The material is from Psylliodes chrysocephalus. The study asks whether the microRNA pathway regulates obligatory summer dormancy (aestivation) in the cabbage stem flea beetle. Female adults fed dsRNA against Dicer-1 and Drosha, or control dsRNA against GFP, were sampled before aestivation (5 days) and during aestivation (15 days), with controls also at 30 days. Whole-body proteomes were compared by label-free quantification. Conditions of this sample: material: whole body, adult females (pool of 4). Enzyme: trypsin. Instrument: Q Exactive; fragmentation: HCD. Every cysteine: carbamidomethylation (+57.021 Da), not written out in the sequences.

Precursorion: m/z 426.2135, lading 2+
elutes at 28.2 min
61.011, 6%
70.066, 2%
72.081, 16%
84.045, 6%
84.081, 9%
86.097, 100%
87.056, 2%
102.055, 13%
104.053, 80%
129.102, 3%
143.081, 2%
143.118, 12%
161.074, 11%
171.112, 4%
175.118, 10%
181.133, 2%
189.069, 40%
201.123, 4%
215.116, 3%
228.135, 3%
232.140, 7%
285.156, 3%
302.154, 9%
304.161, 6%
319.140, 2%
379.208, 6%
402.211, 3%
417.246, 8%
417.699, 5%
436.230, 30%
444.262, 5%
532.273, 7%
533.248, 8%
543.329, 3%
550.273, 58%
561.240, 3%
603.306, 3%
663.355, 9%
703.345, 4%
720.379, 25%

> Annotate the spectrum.
175.118 is y1 +R, 232.140 is y2 +G, 379.208 is y3 +F, 436.230 is y4 +G, 550.273 is y5 +N, 663.355 is y6 +I, 720.379 is y7 +G, 189.069 is b2 +MG, 302.154 is b3 +I, 215.116 is y2-NH3, 533.248 is y5-NH3, 703.345 is y7-NH3, 161.074 is a2, 417.699 is prec-NH3(2+), 143.118 is GI-CO internal, 171.112 is GI internal, 228.135 is IN internal, 285.156 is GIN internal, 319.140 is NGF internal, 86.097 is imm L/I, 87.056 is imm N, 104.053 is imm M

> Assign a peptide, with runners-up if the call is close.
  MGINGFGR - confident
Looks chimeric with: KLAMVEADLER/3 at m/z 425.56, with 304.161 is y2, 417.246 is y3, 444.262 is b4, 532.273 is y4, 543.329 is b5, 603.306 is y5